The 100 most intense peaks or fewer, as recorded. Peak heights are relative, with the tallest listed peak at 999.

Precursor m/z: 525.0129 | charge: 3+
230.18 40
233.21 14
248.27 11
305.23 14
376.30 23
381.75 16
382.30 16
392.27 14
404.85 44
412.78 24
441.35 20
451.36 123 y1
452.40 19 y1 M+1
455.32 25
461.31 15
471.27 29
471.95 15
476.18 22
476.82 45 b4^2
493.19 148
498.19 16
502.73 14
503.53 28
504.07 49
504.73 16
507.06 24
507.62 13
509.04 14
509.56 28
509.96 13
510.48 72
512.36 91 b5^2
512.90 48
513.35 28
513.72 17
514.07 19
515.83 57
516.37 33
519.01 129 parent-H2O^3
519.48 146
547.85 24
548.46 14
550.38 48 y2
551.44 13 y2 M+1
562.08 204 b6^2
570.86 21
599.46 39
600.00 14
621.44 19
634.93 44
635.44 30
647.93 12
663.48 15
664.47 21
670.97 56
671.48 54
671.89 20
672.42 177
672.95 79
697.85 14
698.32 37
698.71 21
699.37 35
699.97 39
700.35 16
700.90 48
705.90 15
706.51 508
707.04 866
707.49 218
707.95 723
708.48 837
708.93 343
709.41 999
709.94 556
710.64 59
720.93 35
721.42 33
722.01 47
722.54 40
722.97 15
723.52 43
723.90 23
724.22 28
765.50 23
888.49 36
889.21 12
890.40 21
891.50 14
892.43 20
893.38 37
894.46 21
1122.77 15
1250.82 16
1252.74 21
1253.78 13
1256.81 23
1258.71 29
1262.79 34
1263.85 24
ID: (tmtpro)-SK(tmtpro)GAAVK(tmtpro), fairly confident
Modified residues: a TMTpro tag on the N-terminus, a TMTpro tag on K2 and a TMTpro tag on K7
Molecular formula: C52[13C]21H128N12[15N]6O18
Calculated monoisotopic mass: 1572.0181 Da
Precursor error: -0.8 ppm
Backbone bonds with an ion: 3 of 6
Source protein: Calcium/calmodulin-dependent protein kinase type II subunit delta (CAMK2D, Q13557)
Stretches of unproven order: S1-A4

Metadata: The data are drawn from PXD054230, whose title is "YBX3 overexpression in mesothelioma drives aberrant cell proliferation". The origin of the sample is Homo sapiens. The sample: material: cultured cells; mixed conditions: mesothelioma patient-derived cell lines 7T, 8T, 13T and healthy primary control cells. Digestion of the proteins employed trypsin. Measured on Orbitrap Fusion Lumos (CID). Fragment tolerance: 0.5 m/z.